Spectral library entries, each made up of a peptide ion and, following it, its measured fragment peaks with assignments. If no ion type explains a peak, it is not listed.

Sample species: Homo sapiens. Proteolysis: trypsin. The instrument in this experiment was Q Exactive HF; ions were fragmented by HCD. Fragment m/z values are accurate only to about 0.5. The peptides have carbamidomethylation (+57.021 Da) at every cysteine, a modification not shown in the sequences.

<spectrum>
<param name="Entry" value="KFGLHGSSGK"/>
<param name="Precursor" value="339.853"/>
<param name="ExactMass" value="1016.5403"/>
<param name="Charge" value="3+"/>
<mz_values>129.09 147.15 167.12 204.17 286.73 291.20 316.15 378.12 435.14 436.15 572.24 573.32</mz_values>
<intensity_values>100.00 30.13 9.74 34.42 61.82 26.66 17.26 15.27 52.44 10.87 27.32 6.76</intensity_values>
<assignment>"y1-H2O" "y1" "b3++" "y2" "y6++" "y3" "b3-NH3" "y4" "y5" "y5 13C" "y6" "y6 13C"</assignment>
</spectrum>
Reliability: 0.99